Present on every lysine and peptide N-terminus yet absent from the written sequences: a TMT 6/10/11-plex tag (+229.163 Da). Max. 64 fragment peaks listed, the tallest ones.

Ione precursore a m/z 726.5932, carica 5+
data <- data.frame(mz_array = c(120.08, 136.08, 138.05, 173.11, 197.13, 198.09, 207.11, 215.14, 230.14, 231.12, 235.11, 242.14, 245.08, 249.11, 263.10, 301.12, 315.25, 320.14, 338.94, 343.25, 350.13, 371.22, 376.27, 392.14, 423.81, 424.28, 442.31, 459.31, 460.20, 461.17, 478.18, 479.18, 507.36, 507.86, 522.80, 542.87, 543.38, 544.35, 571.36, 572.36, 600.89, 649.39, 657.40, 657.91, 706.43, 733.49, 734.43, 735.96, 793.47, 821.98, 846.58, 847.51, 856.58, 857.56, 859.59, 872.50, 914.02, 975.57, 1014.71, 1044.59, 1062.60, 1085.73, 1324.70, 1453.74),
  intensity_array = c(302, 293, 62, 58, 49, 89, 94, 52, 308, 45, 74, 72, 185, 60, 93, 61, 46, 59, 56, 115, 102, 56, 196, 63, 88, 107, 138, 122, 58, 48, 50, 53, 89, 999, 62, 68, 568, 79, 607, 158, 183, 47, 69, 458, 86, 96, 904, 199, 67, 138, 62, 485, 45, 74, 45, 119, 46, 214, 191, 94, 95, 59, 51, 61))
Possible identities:
  IVEYLQSFDEITAM(ox)TGDGVNDAPALKK, 0.99
PTMs: oxidation on M14
Molecular formula: C153[13C]12H265N34[15N]3O51S
Precursor error: -0.5 ppm
Protein: Calcium-transporting ATPase (ATP2A1, A0A5F5PZQ9)
Residues: 686-712
Precursor neutral mass: 3627.930 Da
Residues the ladder does not order: V2-E3, F8-D9, I11-M14, G18-V19, P23-A24, L25-K26
Assigned peaks:
imm F	120.08
imm Y	136.08
IT-H2O internal	197.13
SF-CO internal	207.11
IT internal	215.14
SF internal	235.11
DE internal	245.08
FD internal	263.10
b1	343.25
SFD internal	350.13
y1	376.27
FDE internal	392.14
y3++	423.81
SFDE internal	479.18
y5++	507.86
y6++	543.38
b3	571.36
y7++	600.89
y8++	657.91
a4	706.43
b4	734.43
y10++	735.96
y11++	793.47
y12++	821.98
b5	847.51
y13++	872.50
b6	975.57
y5	1014.71
b7-H2O	1044.59
b7	1062.60
y6	1085.73
b9	1324.70
b10	1453.74

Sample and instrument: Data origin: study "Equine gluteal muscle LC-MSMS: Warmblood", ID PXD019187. Organism(s): Equus caballus. Conditions of this sample: strain: Warmblood; material: gluteus medius muscle; mixed groups: myofibrillar myopathy and control horses in one TMT10 set; extract: RIPA buffer protein extract, tryptic peptides. Proteolysis was carried out with trypsin. MS used: Q Exactive HF.